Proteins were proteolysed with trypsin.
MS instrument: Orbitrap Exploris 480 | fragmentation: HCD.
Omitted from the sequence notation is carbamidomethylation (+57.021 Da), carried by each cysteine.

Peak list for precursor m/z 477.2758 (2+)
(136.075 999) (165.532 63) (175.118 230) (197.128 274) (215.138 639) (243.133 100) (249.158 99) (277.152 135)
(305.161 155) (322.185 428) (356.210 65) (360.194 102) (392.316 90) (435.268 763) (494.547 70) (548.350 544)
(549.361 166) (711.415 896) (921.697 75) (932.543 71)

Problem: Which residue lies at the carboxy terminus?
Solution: Arginine, written R.

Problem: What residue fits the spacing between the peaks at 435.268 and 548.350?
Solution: The two peaks differ by 113.082; this matches leucine or isoleucine (L/I), residue mass 113.084.

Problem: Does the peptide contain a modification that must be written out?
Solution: No reportable modification.

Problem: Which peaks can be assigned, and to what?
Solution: 175.12 [y1 +R]; 322.19 [y2 +F]; 435.27 [y3 +L]; 548.35 [y4 +L]; 711.42 [y5 +Y]; 356.21 [y5(2+)]; 243.13 [b2 +EL]; 305.16 [y2-NH3]; 215.14 [a2]; 249.16 [int(LY-CO)]; 277.15 [int(LY)]; 136.08 [imm. Y]

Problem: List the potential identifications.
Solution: ELYLLFR
ID confidence: firm, 99%

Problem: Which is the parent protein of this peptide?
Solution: Mec-8 protein (mec-8, G5ECJ4), residues 46 to 52.

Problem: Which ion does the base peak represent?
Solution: The ion imm. Y gives the peak at m/z 136.075; it corresponds to the immonium ion of tyrosine.